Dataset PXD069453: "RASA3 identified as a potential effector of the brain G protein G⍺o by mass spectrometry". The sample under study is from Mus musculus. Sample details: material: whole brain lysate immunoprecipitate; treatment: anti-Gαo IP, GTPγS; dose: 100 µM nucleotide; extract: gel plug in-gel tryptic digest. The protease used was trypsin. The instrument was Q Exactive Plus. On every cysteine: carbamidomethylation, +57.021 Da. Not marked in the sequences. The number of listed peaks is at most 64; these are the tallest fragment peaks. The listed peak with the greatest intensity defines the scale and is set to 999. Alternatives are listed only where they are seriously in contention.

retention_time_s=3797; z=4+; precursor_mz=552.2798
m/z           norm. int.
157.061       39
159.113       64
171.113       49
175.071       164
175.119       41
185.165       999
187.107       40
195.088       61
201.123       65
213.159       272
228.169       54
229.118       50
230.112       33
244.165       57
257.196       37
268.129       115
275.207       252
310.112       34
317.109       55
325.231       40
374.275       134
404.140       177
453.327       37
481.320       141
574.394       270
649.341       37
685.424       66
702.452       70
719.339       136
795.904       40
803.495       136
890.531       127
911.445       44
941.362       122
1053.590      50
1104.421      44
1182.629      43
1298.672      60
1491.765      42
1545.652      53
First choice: IVSSNDVGHDEYSTQSLVKK - near certain, 99%
Formula: C94H152N26O35; Calculated mass: 2205.0913 Da; Precursor mass error: -0.6 ppm; Bond coverage: 12 of 19; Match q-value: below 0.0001; Source protein: Spectrin beta chain, non-erythrocytic 1 (Sptbn1, Q62261); Protein positions: 766-785; Observed mass: 2205.090 Da; Order not shown by the fragments: I1-V2, S3-D6, G8-H9, S16-L17
Peak assignments:
157.061  internal-SS-H2O
159.113  internal-VS-CO
175.071  internal-SS
185.165  a2
187.107  internal-VS
195.088  internal-GH
201.123  internal-SL
213.159  b2
228.169  internal-VK
230.112  internal-TQ
257.196  y2-H2O
275.207  y2
310.112  internal-GHD
317.109  internal-SND
374.275  y3
404.140  internal-SSND
574.394  y5
649.341  y11++
685.424  y6-NH3
702.452  y6
795.904  y14++
803.495  y7
890.531  y8
1053.590  y9
1182.629  y10
1491.765  y13